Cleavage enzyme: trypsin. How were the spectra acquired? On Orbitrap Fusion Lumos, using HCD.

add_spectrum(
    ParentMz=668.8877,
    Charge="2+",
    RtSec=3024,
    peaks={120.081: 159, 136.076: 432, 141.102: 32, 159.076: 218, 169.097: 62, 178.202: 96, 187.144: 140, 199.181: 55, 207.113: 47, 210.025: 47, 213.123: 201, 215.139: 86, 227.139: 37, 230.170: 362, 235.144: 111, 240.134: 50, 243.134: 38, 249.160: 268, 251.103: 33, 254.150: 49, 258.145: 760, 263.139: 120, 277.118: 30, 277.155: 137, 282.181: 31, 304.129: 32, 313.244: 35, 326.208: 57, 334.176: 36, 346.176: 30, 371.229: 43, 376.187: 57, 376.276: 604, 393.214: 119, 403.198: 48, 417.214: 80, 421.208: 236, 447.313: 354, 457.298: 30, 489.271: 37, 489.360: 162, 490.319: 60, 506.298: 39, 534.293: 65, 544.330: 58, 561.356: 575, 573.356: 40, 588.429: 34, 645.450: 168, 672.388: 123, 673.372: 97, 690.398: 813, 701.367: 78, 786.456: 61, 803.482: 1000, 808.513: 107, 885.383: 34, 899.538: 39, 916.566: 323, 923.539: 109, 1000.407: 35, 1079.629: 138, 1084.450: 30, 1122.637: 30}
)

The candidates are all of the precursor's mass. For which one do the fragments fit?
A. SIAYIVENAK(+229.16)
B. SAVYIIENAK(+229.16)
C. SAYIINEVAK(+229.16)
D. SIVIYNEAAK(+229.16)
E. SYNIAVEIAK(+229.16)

B.

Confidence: 99%
Peak assignments: y(1) at 376.28, y(2) at 447.31, y(3) at 561.36, y(4) at 690.40, y(5) at 803.48, y(6) at 916.57, y(7) at 1079.63, b(2) at 159.08, b(3) at 258.15, b(4) at 421.21, b(5) at 534.29, y(3)-NH3 at 544.33, y(4)-H2O at 672.39, y(4)-NH3 at 673.37, y(5)-NH3 at 786.46, y(6)-NH3 at 899.54, b(3)-H2O at 240.13, b(4)-H2O at 403.20, a(4) at 393.21, a(5) at 506.30, IE-CO internal at 215.14, VY-CO internal at 235.14, IE internal at 243.13, YI-CO internal at 249.16, VY internal at 263.14, YI internal at 277.16, AVY internal at 334.18, immonium Y at 136.08, intact tag at 230.17